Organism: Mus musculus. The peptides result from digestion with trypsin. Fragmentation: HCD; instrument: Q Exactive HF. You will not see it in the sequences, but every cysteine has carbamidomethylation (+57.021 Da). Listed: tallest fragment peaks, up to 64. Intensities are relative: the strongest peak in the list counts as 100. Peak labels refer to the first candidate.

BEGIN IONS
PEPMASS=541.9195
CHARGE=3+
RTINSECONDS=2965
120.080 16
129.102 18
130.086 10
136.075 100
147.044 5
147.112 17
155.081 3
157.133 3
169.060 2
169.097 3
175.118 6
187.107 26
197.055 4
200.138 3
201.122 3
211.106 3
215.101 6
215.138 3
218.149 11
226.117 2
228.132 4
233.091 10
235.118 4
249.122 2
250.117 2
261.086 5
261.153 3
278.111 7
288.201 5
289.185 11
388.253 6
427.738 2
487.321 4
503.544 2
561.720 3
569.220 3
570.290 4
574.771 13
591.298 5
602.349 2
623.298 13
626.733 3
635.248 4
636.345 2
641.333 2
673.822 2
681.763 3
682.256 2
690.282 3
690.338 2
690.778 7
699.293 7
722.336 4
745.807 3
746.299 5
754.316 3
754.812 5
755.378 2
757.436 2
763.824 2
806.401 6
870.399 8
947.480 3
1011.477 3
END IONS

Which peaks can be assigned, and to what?
147.112  y(1) +K
218.149  y(2) +A
289.185  y(3) +A
388.253  y(4) +V
487.321  y(5) +V
602.349  y(6) +D
1011.477  y(9) +DM(ox)F
574.771  y(10)++ +H
623.298  y(11)++ +P
673.822  y(12)++ +T
278.111  b(2) +YN
569.220  b(9)++
129.102  y(1)-H2O
130.086  y(1)-NH3
200.138  y(2)-H2O
201.122  y(2)-NH3
947.480  y(9)-CH4SO
591.298  y(11)-CH4SO++
722.336  y(13)-NH3++
261.086  b(2)-NH3
250.117  a(2)
187.107  int(DV-CO)
215.101  int(DV)
235.118  int(PH)
120.080  immonium F
136.075  immonium Y

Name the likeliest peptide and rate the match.
1. YNTPHDM(ox)FDVVAAK, probability 99%

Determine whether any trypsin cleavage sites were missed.
None were missed.

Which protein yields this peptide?
Nebulin (Neb, A0A571BF58), residues 1132 to 1145.